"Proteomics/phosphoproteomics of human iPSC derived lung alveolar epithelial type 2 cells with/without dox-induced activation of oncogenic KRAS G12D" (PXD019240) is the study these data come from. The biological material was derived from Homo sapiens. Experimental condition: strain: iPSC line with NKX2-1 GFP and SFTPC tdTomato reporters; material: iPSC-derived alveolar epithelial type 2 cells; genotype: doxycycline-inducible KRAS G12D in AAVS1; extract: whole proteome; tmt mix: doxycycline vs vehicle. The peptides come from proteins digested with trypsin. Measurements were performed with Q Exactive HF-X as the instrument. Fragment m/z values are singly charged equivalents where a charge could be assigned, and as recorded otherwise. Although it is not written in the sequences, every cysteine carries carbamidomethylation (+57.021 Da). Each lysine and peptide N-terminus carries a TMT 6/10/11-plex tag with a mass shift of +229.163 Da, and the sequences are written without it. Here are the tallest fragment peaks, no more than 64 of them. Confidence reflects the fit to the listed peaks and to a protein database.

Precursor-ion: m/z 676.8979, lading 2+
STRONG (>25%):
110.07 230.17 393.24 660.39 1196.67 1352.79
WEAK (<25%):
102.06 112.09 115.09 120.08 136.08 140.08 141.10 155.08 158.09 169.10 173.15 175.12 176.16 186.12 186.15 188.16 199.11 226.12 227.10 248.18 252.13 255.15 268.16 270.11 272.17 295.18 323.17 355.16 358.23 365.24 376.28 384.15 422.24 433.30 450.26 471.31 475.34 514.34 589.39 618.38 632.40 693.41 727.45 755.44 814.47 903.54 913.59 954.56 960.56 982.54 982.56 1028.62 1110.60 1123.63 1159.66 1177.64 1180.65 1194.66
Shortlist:
1. YGPLPGPAVPR, 99%
Modifications: only the fixed ones
Calculated monoisotopic mass: 1351.7815 Da
Error: -0.2 ppm
Matched intensity: 54%
Bonds covered: 7 of 10
From protein: Protein transport protein Sec16A (SEC16A, O15027)
Protein positions: 489-499
Taxon: Homo sapiens
Measured neutral mass: 1351.781 Da
Residues whose order the peaks leave open: P3-L4, P5-G6, P7-A8
Ions assigned: 230.17 = tag ion | 1352.79 = parent | 660.39 = b4 | 393.24 = b1 | 960.56 = y10 | 814.47 = b6 | 323.17 = int PGPA | 693.41 = y7 | 255.15 = y2-NH3 | 422.24 = int PGPAV | 175.12 = y1 | 272.17 = y2 | 632.40 = a4 | 365.24 = a1 | 136.08 = Imm-Y | 450.26 = b2 | 903.54 = y9 | 982.56 = b8 | 954.56 = a8 | 226.12 = int GPA | 268.16 = int GPL | 252.13 = int PGP | 158.09 = y1-NH3 | 112.09 = Imm-R-NH3